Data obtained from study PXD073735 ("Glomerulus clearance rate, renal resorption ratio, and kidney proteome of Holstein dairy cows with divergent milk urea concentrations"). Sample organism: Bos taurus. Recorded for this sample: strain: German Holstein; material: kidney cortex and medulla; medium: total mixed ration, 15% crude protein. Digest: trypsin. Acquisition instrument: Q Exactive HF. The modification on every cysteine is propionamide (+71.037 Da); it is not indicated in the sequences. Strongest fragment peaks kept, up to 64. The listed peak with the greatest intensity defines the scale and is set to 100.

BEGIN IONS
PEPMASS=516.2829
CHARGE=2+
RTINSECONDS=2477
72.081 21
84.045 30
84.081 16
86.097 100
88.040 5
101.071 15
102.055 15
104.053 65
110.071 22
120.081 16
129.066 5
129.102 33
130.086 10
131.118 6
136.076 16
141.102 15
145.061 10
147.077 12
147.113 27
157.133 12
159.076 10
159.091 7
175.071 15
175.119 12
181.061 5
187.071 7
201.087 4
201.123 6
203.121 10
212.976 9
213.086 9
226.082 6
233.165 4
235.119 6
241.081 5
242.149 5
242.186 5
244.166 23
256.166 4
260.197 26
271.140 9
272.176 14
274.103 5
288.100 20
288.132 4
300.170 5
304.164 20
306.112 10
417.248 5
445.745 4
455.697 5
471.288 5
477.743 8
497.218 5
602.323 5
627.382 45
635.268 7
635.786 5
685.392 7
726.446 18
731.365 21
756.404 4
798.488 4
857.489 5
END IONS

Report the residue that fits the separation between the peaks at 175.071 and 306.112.
A difference of 131.041 is observed; it matches methionine (M), residue mass 131.040.

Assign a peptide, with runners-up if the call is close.
  SSMVGVNLPK, probability 99%

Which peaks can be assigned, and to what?
147.113 y(1), 244.166 y(2), 471.288 y(4), 627.382 y(6), 726.446 y(7), 857.489 y(8), 175.071 b(2), 306.112 b(3), 129.102 y(1)-H2O, 130.086 y(1)-NH3, 288.100 b(3)-H2O, 147.077 a(2), 256.166 internal VGV, 271.140 internal GVN, 72.081 immonium V, 84.081 immonium K-NH3, 86.097 immonium L/I, 104.053 immonium M

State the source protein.
Phosphoglycerate kinase 1 (PGK1, Q3T0P6), residues 174 to 183.

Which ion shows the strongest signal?
The peak at m/z 86.097 belongs to immonium L/I, i.e. the immonium ion of leucine or isoleucine.

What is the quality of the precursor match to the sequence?
Calculation gives m/z 516.2813, hence an error of +3.0 ppm.

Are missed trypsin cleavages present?
None.